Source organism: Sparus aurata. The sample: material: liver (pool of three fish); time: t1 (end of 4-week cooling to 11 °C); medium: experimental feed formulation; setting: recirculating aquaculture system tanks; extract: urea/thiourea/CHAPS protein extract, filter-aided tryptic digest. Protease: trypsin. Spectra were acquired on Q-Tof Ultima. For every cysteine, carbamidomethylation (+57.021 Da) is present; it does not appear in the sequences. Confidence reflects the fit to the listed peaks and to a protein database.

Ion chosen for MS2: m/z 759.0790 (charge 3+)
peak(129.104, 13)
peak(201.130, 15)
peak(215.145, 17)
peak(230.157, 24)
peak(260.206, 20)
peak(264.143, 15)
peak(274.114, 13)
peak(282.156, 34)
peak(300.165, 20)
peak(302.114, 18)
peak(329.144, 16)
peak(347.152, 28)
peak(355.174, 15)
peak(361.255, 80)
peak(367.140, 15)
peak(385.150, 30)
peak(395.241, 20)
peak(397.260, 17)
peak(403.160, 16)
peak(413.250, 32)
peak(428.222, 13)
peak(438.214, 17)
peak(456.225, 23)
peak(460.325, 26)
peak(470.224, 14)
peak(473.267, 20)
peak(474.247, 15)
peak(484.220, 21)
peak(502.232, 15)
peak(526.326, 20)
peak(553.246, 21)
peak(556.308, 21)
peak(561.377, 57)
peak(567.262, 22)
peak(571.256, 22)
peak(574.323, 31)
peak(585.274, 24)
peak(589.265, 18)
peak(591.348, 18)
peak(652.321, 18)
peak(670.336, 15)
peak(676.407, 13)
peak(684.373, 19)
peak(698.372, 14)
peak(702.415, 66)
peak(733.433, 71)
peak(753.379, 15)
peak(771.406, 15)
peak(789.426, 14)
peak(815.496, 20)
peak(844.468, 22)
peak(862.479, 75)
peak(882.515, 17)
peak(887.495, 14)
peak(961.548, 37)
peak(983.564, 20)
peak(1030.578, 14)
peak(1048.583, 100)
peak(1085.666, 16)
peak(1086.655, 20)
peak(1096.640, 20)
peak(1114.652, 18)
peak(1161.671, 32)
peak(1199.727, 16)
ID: KVGGMTKPTTLISVEGDTVTLK
Certainty: near certain
Also possible: -
PTMs: none
Monoisotopic mass: 2274.2505 Da
Matched intensity: 63%
Backbone bonds with an ion: 13 of 21
Measured neutral mass: 2274.215 Da
Residues whose order the peaks leave open: K1-M5, P8-L11, L21-K22
Ions assigned: 129.104 (y(1)-H2O+); 201.130 (int IS); 215.145 (int TL); 230.157 (int TK); 260.206 (y(2)+); 274.114 (int GDT); 282.156 (int PTT-H2O); 300.165 (int PTT); 347.152 (int GGMT); 361.255 (y(3)+); 403.160 (int EGDT); 413.250 (int PTTL); 460.325 (y(4)+); 473.267 (b(5)+); 556.308 (b(6)-H2O+); 561.377 (y(5)+); 574.323 (b(6)+); 676.407 (y(6)+); 702.415 (b(7)+); 733.433 (y(7)+); 844.468 (y(8)-H2O+); 862.479 (y(8)+); 882.515 (b(9)-H2O+); 961.548 (y(9)+); 983.564 (b(10)-H2O+); 1030.578 (y(10)-H2O+); 1048.583 (y(10)+); 1086.655 (a(11)+); 1096.640 (b(11)-H2O+); 1114.652 (b(11)+); 1161.671 (y(11)+)